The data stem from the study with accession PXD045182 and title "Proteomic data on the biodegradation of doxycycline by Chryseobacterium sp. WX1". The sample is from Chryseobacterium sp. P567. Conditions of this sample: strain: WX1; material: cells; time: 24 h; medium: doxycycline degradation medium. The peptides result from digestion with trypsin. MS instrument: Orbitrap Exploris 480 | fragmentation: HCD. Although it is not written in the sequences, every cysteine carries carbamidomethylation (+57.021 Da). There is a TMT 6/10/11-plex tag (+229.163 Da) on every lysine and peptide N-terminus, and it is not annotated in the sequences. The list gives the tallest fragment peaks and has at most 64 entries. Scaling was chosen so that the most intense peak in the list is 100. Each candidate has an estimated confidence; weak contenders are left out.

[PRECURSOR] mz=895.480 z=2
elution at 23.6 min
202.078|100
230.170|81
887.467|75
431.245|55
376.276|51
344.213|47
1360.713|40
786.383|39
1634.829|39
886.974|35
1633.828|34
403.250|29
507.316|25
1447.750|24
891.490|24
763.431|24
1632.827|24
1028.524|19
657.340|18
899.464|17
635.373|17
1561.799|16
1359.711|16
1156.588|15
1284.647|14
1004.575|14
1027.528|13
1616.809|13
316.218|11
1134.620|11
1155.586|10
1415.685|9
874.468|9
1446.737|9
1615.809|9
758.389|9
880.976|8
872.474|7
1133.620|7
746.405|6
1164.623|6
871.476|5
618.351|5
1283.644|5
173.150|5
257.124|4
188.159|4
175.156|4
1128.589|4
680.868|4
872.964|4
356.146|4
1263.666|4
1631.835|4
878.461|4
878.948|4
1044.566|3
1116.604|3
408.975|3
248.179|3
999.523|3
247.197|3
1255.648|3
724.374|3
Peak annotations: y(1) +K at 376.276, y(2) +M at 507.316, y(3) +Q at 635.373, y(4) +Q at 763.431, y(5) +Q at 891.490, y(6) +I at 1004.575, y(7) +E at 1133.620, y(9) +PE at 1359.711, y(10) +S at 1446.737, b(1) +N at 344.213, b(2) +S at 431.245, b(4) +PE at 657.340, b(5) +E at 786.383, b(6) +I at 899.464, b(7) +Q at 1027.528, b(8) +Q at 1155.586, b(9) +Q at 1283.644, y(3)-17 at 618.351, y(4)-17 at 746.405, y(5)-17 at 874.468, a(1) at 316.218, a(2) at 403.250, a(5) at 758.389, a(6) at 871.476, a(9) at 1255.648, p-17^2 at 886.974, QQ internal at 257.124, PEE internal at 356.146, whole tag at 230.170, b(8) isotope at 1156.588
Top candidate: NSPEEIQQQMK 0.99
Formula: C70[13C]8H130N18[15N]2O25S; Theoretical neutral mass: 1788.9446 Da; Share of listed intensity explained: 54%; Backbone bonds with an ion: 9 of 10; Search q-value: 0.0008; Observed mass: 1788.945 Da; Order taken from the database: P3-E4